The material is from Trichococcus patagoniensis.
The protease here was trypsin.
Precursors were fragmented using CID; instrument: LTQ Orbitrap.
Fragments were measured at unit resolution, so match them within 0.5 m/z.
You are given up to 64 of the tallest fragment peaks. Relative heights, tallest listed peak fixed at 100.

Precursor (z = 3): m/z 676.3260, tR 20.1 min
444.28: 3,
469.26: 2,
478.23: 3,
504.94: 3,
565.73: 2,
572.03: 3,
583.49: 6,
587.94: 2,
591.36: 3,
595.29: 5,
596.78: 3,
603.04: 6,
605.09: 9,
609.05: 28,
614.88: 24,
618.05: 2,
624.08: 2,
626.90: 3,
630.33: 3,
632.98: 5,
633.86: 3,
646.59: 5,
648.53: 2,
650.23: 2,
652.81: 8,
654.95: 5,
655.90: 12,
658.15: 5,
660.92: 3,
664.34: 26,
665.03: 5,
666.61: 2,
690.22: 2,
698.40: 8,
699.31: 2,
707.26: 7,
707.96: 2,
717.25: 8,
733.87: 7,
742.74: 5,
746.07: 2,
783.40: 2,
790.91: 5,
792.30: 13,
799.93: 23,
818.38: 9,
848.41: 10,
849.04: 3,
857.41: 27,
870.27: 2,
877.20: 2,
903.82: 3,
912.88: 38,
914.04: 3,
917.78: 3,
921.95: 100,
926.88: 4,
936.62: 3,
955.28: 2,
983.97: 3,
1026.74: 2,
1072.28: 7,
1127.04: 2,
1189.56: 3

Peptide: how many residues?
19 residues long.

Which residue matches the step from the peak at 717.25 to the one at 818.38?
The observed gap, 101.13, agrees with the residue mass of threonine (T), 101.05.

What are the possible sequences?
AIEDNASHYAHTSGEIGVR
Probability: 0.99

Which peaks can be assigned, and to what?
* 444.28 = y4
* 478.23 = y9 2+
* 595.29 = y11 2+
* 605.09 = b11 2+
* 609.05 = y17-H2O 3+
* 614.88 = y17 3+
* 630.33 = y6
* 655.90 = b12 2+
* 707.26 = y13 2+
* 717.25 = y7
* 742.74 = y14 2+
* 792.30 = b15 2+
* 799.93 = y15 2+
* 818.38 = y8
* 848.41 = y16-H2O 2+
* 857.41 = y16 2+
* 912.88 = y17-H2O 2+
* 921.95 = y17 2+
* 926.88 = b18 2+
* 955.28 = y9
* 1072.28 = b10
* 1189.56 = y11